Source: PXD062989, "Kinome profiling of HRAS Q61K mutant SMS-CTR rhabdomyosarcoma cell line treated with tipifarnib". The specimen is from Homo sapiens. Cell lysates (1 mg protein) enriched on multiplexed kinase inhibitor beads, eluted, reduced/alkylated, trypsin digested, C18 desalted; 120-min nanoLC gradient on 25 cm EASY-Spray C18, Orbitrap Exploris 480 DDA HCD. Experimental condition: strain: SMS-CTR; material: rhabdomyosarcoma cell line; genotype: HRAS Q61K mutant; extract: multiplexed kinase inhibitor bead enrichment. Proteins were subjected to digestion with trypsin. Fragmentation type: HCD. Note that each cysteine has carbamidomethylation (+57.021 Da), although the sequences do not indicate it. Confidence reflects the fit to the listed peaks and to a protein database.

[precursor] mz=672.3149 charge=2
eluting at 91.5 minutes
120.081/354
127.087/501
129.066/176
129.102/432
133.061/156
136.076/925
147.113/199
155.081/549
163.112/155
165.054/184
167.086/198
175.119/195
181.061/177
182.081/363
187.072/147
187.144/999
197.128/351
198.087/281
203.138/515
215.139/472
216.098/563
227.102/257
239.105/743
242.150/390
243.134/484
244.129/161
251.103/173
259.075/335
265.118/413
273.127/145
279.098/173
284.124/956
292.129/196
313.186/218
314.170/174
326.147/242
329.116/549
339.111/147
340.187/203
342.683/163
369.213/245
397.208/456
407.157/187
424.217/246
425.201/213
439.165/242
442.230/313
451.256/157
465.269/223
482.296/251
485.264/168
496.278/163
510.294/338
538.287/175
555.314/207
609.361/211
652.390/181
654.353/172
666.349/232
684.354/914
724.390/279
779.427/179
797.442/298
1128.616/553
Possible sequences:
1. GPELLVDYQM(ox)Y, 0.99
Mods: oxidation on M10; Formula: C61H90N12O20S; Calculated mass: 1342.6115 Da; Share of listed intensity explained: 32%; Bonds covered: 8 of 10; Peptide ends: one end was not made by the enzyme
Assigned peaks:
284.12	b3
136.08	imm. Y
155.08	b2
329.12	y2
127.09	a2
397.21	b4
265.12	y2-CH4SO
182.08	y1
510.29	b5
724.39	b7
482.30	a5
369.21	a4
439.17	y3-H2O
609.36	b6
340.19	int PEL
407.16	int DYQ